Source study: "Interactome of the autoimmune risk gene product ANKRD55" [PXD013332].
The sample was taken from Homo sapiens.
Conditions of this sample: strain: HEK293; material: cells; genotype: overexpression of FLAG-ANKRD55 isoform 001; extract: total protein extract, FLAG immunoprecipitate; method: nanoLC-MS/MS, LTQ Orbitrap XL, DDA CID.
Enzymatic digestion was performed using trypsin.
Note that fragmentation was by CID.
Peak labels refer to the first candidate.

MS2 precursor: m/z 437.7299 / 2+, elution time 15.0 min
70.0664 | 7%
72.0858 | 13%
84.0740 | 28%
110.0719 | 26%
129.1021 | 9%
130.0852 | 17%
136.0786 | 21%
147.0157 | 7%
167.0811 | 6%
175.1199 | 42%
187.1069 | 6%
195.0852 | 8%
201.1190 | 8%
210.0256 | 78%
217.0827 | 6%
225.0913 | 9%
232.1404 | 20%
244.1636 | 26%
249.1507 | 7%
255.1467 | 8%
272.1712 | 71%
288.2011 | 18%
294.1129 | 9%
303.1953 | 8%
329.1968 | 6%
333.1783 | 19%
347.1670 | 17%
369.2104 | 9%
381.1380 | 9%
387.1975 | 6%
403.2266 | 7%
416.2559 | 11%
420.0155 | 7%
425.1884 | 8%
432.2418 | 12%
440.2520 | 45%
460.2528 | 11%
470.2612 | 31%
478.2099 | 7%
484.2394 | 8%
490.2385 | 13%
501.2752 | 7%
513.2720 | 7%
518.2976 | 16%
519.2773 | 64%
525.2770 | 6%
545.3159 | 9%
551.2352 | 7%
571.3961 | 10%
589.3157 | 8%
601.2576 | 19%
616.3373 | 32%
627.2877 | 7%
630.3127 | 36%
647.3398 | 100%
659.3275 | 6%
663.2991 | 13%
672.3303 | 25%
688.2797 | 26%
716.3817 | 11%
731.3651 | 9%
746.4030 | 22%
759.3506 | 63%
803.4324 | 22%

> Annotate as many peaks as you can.
333.18 is y3 +GEK; 432.24 is y4 +V; 519.28 is y5 +S; 647.34 is y6 +Q; 746.40 is y7 +V; 803.43 is y8 +G; 129.10 is y1-H2O; 130.09 is y1-NH3; 501.28 is y5-H2O; 630.31 is y6-NH3; 525.28 is b6-NH3

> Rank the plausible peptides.
AGVQSVGEK
Estimated confidence: 0.99